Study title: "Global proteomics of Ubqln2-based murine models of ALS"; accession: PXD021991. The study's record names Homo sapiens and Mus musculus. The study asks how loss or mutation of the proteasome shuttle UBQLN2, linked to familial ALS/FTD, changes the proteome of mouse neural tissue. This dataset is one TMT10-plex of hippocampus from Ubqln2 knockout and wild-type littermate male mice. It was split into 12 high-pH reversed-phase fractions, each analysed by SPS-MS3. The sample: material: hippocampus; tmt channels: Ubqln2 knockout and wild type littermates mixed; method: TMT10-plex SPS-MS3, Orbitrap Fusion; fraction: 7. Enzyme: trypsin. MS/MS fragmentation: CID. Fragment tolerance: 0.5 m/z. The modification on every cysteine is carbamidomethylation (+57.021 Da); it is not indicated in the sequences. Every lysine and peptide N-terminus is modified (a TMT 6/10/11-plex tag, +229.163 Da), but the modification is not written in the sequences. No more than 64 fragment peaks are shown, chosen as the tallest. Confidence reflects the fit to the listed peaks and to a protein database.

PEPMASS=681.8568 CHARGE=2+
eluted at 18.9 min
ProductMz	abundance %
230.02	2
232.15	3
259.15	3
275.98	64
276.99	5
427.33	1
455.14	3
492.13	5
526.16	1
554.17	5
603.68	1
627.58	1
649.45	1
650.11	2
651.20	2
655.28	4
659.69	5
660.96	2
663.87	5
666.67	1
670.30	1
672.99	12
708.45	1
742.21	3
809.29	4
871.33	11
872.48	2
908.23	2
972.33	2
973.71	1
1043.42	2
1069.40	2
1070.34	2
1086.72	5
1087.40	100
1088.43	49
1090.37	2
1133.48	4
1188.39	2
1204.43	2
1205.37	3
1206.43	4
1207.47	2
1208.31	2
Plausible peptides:
#1 PQVTSETDTR (0.99)
PTMs: only the fixed ones
Mass error: +0.1 ppm
Intensity explained: 81%
Precursor neutral mass: 1361.699 Da
Fragment assignments: 275.98 y2, 492.13 y4, 809.29 y7, 908.23 y8, 455.14 b2, 554.17 b3, 655.28 b4, 742.21 b5, 871.33 b6, 972.33 b7, 1087.40 b8, 1188.39 b9, 259.15 y2-NH3, 1069.40 b8-H2O, 672.99 prec-H2O²⁺, 872.48 b6 M+1, 1088.43 b8 M+1